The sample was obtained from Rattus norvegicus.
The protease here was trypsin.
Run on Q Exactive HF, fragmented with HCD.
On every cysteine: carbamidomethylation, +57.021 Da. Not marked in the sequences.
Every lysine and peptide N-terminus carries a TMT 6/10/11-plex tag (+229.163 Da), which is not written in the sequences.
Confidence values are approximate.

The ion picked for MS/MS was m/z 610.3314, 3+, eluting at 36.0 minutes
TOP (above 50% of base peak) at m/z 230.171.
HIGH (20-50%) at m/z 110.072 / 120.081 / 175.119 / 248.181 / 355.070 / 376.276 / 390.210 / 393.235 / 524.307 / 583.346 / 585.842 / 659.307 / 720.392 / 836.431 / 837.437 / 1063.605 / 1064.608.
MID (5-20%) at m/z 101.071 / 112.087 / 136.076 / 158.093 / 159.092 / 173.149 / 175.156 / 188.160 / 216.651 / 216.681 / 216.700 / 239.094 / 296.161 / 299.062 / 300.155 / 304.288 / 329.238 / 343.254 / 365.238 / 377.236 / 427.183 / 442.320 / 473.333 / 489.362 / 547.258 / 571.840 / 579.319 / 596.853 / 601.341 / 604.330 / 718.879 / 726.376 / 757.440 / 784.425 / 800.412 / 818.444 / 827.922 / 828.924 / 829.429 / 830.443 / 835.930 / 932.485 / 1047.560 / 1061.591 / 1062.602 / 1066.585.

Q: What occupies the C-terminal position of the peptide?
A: That is arginine (R).

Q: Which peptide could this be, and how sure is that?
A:
1. YWFSKPGDQSR [secure]

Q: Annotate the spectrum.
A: y1 (175.12) | y3 (390.21) | y6 (659.31) | y10²⁺ (718.88) | b1 (393.24) | b2 (579.32) | b3 (726.38) | b5²⁺ (585.84) | b8²⁺ (720.39) | b9²⁺ (784.43) | y1-NH3 (158.09) | a1 (365.24) | parent-H2O³⁺ (604.33) | imm Q (101.07) | imm R-NH3 (112.09) | imm F (120.08) | imm Y (136.08) | imm W (159.09) | tag ion (230.17)